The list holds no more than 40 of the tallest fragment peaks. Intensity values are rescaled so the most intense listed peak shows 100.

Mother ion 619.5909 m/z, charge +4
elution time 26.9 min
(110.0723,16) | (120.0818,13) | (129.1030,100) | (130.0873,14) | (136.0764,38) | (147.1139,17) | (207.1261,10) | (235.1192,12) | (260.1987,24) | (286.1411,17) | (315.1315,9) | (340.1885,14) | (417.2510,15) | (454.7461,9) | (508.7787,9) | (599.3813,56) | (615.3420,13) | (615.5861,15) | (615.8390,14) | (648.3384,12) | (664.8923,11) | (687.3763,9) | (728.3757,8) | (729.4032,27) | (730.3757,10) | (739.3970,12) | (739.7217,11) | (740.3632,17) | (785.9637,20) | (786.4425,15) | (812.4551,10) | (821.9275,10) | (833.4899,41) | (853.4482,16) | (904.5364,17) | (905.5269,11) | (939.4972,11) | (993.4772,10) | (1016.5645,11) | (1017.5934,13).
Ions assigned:
  110.0723 immonium H
  129.1030 y1-H2O
  130.0873 y1-NH3
  136.0764 immonium Y
  147.1139 y1
  207.1261 int(PH-CO)
  235.1192 int(PH)
  260.1987 y2
  286.1411 int(DVA)
  315.1315 int(DQA)
  340.1885 int(PIE)
  417.2510 y7^2
  599.3813 y5
  615.3420 parent-NH3^4
  648.3384 b11^2
  739.3970 b19^3
  740.3632 b6
  821.9275 b14^2
  833.4899 y7
  853.4482 b7
  904.5364 y8
Sequences that fit:
  KYDVAYLKDQAYLAPHPIELK (0.90)
Modifications: none | Elemental formula: C117H179N27O32 | Theoretical neutral mass: 2474.3209 Da | Explained intensity: 67% | Bond coverage: 8 of 20

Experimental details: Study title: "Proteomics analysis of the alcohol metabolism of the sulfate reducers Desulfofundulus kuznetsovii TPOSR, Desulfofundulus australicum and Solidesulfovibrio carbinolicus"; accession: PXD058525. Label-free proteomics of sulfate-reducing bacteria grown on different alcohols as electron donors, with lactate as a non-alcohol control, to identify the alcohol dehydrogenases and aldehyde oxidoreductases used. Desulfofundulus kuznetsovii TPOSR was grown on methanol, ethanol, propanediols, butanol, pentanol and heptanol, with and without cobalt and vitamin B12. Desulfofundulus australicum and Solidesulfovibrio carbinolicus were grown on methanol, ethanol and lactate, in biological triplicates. Digestion enzyme: trypsin. Note that the data were acquired on Orbitrap Exploris 480 with HCD fragmentation.